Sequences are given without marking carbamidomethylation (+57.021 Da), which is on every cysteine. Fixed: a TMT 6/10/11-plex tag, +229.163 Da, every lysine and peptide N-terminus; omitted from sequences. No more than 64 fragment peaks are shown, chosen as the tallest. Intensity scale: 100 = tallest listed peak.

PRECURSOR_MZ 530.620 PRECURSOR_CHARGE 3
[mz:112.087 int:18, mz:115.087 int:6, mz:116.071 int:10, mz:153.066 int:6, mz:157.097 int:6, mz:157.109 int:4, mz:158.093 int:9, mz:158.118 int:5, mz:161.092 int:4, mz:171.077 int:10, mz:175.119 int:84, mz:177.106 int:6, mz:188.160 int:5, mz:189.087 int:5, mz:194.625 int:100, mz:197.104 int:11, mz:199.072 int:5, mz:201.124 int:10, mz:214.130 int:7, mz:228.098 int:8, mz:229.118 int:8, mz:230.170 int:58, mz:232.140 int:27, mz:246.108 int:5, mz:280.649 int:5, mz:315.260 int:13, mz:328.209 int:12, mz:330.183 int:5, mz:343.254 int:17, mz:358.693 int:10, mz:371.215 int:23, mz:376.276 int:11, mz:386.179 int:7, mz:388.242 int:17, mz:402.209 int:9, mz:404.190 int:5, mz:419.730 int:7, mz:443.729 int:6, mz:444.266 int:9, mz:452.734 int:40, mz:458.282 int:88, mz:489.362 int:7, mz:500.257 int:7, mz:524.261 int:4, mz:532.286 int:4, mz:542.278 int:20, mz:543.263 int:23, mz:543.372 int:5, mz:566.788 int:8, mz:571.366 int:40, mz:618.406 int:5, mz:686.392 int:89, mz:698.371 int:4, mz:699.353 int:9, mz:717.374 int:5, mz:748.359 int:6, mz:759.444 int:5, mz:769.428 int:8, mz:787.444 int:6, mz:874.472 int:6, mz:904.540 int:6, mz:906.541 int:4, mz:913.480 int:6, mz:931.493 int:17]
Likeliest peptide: LDLDTSGVGDGRR
Chance of being right: 0.99
Other possibilities: none close
PTMs: only the fixed ones
Molecular formula: C62[13C]4H113N20[15N]O24
Calculated monoisotopic mass: 1588.8372 Da
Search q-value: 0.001
Source protein: Sialoadhesin (Siglec1, Q62230)
Taxon: Mus musculus
Neutral mass: 1588.838 Da
Assigned peaks: {"R-NH3 immonium": 112.087, "internal GV": 157.097, "y(1)-H2O": 157.109, "y(1)-NH3": 158.093, "internal TS-CO": 161.092, "internal TS-H2O": 171.077, "y(1)": 175.119, "internal TS": 189.087, "y(3)++": 194.625, "internal DL-CO": 201.124, "internal GR": 214.130, "internal TSG-H2O": 228.098, "internal DL": 229.118, "tag ion": 230.170, "internal TSG": 246.108, "y(5)++": 280.649, "a(1)": 315.260, "y(6)++": 330.183, "b(1)": 343.254, "y(7)++": 358.693, "y(3)-NH3": 371.215, "internal GDGR": 386.179, "y(3)": 388.242, "y(8)++": 402.209, "y(9)-H2O++": 443.729, "y(9)++": 452.734, "b(2)": 458.282, "y(5)-H2O": 542.278, "y(5)-NH3": 543.263, "a(3)": 543.372, "y(11)++": 566.788, "b(3)": 571.366, "b(4)": 686.392, "y(7)-H2O": 698.371, "y(7)-NH3": 699.353, "a(5)": 759.444, "b(5)-H2O": 769.428, "b(5)": 787.444, "b(6)": 874.472, "b(7)-H2O": 913.480, "b(7)": 931.493}

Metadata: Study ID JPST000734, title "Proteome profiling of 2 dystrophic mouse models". The sample was taken from Mus musculus. Recorded for this sample: strain: C57BL/6 background; material: tibialis anterior muscle; health: mixed: healthy and Duchenne muscular dystrophy models; time: 16 weeks of age; multiplexed genotypes: wild type, mdx, mdx52 (3 mice each); fraction: IEF fraction 33. The digesting enzyme was trypsin. Mass spectrometer Q Exactive, fragmentation HCD.